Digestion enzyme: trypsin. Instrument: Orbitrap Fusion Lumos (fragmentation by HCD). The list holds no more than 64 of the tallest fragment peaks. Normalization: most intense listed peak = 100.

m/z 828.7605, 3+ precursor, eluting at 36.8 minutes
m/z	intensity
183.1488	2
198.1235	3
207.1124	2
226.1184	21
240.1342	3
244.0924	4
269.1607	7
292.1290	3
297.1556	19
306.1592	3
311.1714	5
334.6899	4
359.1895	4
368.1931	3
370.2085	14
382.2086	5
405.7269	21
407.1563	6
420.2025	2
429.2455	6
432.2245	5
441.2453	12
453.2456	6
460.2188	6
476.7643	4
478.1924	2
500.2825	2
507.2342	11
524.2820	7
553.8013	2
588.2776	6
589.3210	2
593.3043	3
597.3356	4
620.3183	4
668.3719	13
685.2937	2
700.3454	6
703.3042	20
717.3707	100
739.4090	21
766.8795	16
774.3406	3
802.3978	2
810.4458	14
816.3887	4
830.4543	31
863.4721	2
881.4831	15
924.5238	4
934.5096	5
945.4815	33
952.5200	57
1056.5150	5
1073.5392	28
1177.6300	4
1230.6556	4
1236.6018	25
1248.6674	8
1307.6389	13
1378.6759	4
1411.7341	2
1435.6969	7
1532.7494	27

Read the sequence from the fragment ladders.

The precursor, m/z 828.7605 with charge state 3+, has neutral mass 2483.260 Da.

y series (read from the C-terminus; start 19.018, water plus a proton):
y2 306.1592: +287.1414 = a gap, perhaps M + R, or T + W
y3 420.2025: +114.0433 = N
y4 507.2342: +87.0317 = S
y5 620.3183: +113.0841 = L/I
y6 717.3707: +97.0524 = P
y7 830.4543: +113.0836 = L/I
y8 945.4815: +115.0272 = D
y9 1073.5392: +128.0577 = Q
y10 1236.6018: +163.0626 = Y
y11 1307.6389: +71.0371 = A
y12 1378.6759: +71.0370 = A
y13 1435.6969: +57.0210 = G
y14 1532.7494: +97.0525 = P
From: last y ion; to: whole peptide (MH+); difference: 951.52 = a gap, not read here

We read the b series from the N-terminus, starting from a proton (1.007):
b? 429.2455: +428.2382 = a gap, not read here
b? 597.3356: +168.0901 = a gap, perhaps A + P
b? 668.3719: +71.0363 = A
b? 739.4090: +71.0371 = A
b? 810.4458: +71.0368 = A
b? 881.4831: +71.0373 = A
b? 952.5200: +71.0369 = A
b? 1177.6300: +225.1100 = a gap, perhaps P + Q
b? 1248.6674: +71.0374 = A
b? 1411.7341: +163.0667 = Y

The steps fix <gap 428.2382><gap 168.0901>AAAAAPGAAYQDLPLSN<gap 287.1414>, where a mass stands for residues that they leave open. L = Leu or Ile.

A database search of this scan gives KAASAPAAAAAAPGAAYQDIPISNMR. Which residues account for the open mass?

Gap 428.2382 -> KAASA (428.238)
Gap 168.0901 -> PA (168.090)
Gap 287.1414 -> MR (287.142)
Calculated mass 2483.259 Da; observed 2483.260 Da.

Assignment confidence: high, 99%
Fragment ions:
306.1592 → y2
420.2025 → y3
507.2342 → y4
620.3183 → y5
717.3707 → y6
359.1895 → y6++
830.4543 → y7
945.4815 → y8
1073.5392 → y9
1236.6018 → y10
1307.6389 → y11
1378.6759 → y12
1435.6969 → y13
1532.7494 → y14
766.8795 → y14++
802.3978 → y15++
429.2455 → b5
597.3356 → b7
668.3719 → b8
334.6899 → b8++
739.4090 → b9
370.2085 → b9++
810.4458 → b10
405.7269 → b10++
881.4831 → b11
441.2453 → b11++
952.5200 → b12
476.7643 → b12++
553.8013 → b14++
1177.6300 → b15
589.3210 → b15++
1248.6674 → b16
1411.7341 → b17
700.3454 → y6-NH3
1056.5150 → y9-NH3
863.4721 → b11-H2O
934.5096 → b12-H2O
1230.6556 → b16-H2O
924.5238 → a12
226.1184 → internal APG
240.1342 → internal APA
244.0924 → internal QD
292.1290 → internal YQ
297.1556 → internal AAPG
311.1714 → internal APAA
382.2086 → internal PAAAA
407.1563 → internal YQD
453.2456 → internal PAAAAA
460.2188 → internal PGAAY
478.1924 → internal AYQD
588.2776 → internal PGAAYQ